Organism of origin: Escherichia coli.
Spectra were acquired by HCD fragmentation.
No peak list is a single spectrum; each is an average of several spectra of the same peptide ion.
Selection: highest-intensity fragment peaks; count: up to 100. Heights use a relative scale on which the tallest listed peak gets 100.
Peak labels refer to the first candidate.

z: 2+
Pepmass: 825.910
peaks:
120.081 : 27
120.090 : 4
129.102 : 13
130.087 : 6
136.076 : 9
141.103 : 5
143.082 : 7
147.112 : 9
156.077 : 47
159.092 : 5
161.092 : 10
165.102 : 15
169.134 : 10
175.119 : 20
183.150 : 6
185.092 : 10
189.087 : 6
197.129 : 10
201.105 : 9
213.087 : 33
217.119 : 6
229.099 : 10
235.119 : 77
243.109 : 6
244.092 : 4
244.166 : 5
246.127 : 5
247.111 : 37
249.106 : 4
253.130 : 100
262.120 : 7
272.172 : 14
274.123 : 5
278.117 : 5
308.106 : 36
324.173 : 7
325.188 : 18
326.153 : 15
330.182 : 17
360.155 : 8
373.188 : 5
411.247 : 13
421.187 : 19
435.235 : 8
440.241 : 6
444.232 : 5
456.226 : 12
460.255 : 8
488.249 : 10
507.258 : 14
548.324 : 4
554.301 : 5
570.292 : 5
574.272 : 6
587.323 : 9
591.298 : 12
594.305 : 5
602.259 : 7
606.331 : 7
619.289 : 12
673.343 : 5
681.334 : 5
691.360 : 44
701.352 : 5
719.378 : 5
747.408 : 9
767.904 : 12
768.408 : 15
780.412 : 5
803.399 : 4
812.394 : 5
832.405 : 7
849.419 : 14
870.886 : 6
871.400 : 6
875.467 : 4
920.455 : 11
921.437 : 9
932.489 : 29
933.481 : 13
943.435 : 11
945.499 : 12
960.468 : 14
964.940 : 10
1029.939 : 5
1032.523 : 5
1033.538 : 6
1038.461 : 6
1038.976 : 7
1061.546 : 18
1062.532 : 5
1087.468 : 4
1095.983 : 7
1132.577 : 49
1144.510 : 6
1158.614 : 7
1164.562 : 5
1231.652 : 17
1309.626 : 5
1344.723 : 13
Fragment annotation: 156.077 y1 +H | 253.130 y2 +P | 594.305 y5 +PMI | 691.360 y6 +P | 933.481 y8 +NQ | 1032.523 y9 +V | 1309.626 y11 +NY | 229.099 b2 +MP | 456.226 b4 +LN | 619.289 b5 +Y | 832.405 b7 +VN | 960.468 b8 +Q | 235.119 y2-H2O | 324.173 b3-H2O | 602.259 b5-NH3 | 943.435 b8-NH3 | 201.105 a2 | 591.298 a5 | 325.188 internal PLN | 326.153 internal PPM | 488.249 internal PLNY | 587.323 internal PLNYV | 701.352 internal PLNYVN | 136.076 Y immonium | 1033.538 y9 iso1
Potential peptides:
#1 MPLNYVNQPPMIPH, probability 0.99
Formula: C75H115N19O19S2
Protein match: Periplasmic nitrate reductase, electron transfer subunit (napB, P0ABL3)
Species: Escherichia coli
Residues the ladder does not order: M1-P2, P10-I12